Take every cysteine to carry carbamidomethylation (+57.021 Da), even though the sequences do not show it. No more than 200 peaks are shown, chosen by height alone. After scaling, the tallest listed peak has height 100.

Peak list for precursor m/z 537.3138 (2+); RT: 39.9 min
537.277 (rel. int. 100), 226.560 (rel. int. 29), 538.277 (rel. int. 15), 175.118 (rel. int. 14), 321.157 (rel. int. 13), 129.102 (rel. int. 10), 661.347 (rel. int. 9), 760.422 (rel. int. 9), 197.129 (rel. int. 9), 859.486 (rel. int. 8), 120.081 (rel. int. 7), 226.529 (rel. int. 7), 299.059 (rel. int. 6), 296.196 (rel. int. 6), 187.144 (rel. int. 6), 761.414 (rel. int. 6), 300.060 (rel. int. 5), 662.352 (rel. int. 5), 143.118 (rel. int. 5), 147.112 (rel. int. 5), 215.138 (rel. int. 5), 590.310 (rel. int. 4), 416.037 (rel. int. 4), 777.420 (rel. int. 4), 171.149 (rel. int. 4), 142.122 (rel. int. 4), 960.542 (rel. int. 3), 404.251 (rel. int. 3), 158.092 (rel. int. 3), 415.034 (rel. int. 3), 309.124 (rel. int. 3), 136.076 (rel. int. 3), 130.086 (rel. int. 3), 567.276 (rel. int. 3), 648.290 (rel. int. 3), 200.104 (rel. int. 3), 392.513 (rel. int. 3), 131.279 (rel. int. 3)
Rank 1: ITVVAADGLSK
Match confidence: confident
PTMs: none | Molecular formula: C47H84N12O16 | Monoisotopic mass: 1072.6128 Da | Intensity explained: 25% | Bonds covered: 7 of 10 | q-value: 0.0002 | Order not fixed by the main ion series: A6-D7, G8-S10
Identified fragments: 147.112 is y1, 404.251 is y4, 590.310 is y6, 661.347 is y7, 760.422 is y8, 859.486 is y9, 960.542 is y10, 215.138 is b2, 129.102 is y1-H2O, 130.086 is y1-NH3, 197.129 is b2-H2O, 296.196 is b3-H2O, 187.144 is a2, 662.352 is y7 isotope

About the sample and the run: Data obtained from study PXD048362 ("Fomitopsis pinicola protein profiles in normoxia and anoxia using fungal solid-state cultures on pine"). Sample species: Fomitopsis pinicola. Proteins were digested with trypsin. Data acquired on Orbitrap Exploris 480.